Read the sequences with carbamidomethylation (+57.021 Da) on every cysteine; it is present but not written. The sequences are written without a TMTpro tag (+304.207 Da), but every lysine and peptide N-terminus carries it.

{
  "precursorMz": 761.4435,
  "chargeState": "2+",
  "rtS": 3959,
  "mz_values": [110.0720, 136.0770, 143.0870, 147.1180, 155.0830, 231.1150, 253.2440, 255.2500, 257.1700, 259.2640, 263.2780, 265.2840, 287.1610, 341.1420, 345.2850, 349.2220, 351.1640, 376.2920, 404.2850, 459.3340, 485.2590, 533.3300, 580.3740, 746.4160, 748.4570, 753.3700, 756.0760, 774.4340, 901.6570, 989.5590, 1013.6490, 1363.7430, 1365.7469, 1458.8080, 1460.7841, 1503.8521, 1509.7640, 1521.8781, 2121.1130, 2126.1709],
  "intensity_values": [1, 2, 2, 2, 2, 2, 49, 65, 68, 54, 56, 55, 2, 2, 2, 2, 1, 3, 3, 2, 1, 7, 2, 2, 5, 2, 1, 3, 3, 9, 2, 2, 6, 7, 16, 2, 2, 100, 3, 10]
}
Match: VEPGSPAEK
Conf.: low
Peaks accounted for: 376.2920 = a1+, 404.2850 = b1+, 533.3300 = b2+, 580.3740 = y2+, 748.4570 = y4+, 774.4340 = b5+, 989.5590 = y7+, 1521.8781 = p+

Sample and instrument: The sample was sourced from Cricetulus griseus. Proteolytic enzyme: trypsin. The measurements were made on timsTOF Pro.